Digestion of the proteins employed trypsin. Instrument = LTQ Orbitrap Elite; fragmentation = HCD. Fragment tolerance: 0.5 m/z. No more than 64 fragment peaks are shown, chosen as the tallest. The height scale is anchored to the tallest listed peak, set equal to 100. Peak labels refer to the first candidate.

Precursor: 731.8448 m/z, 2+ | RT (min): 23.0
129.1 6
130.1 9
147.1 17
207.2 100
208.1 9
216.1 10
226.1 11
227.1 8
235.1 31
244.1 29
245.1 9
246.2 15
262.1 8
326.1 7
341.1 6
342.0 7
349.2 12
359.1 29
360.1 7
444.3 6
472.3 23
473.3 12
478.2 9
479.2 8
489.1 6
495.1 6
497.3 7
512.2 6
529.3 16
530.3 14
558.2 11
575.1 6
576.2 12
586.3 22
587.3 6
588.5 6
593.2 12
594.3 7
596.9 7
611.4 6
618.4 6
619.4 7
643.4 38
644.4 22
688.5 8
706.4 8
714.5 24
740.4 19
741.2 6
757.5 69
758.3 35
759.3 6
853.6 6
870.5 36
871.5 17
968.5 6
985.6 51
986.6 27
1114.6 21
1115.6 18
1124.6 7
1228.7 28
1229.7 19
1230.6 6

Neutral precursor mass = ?
Using (m/z − 1.00728) × 2, the mass is 1461.675 Da.

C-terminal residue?
Lysine (K).

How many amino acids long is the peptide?
It has 14 residues.

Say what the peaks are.
y1 +K = 147.1; y2 +V = 246.2; y4 +PE = 472.3; y5 +G = 529.3; y6 +G = 586.3; y7 +G = 643.4; y8 +N = 757.5; y9 +I = 870.5; y10 +D = 985.6; y11 +E = 1114.6; y12 +N = 1228.7; b2 +SF = 235.1; b3 +N = 349.2; b4 +E = 478.2; b5 +D = 593.2; b6 +I = 706.4; y1-H2O = 129.1; y1-NH3 = 130.1; y5-NH3 = 512.2; y8-NH3 = 740.4; y9-NH3 = 853.6; y10-NH3 = 968.5; b5-H2O = 575.1; b5-NH3 = 576.2; a2 = 207.2; y6 M+1 = 587.3; y8-NH3 M+1 = 741.2; y8 M+1 = 758.3; y9 M+1 = 871.5; y10 M+1 = 986.6; y11 M+1 = 1115.6; y12 M+1 = 1229.7

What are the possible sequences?
#1 SFNEDINGGGPEVK [99%]

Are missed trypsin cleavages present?
No missed sites.

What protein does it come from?
Uncharacterized protein (Ccel_1396, B8I1F2, Ruminiclostridium cellulolyticum), residues 274 to 287.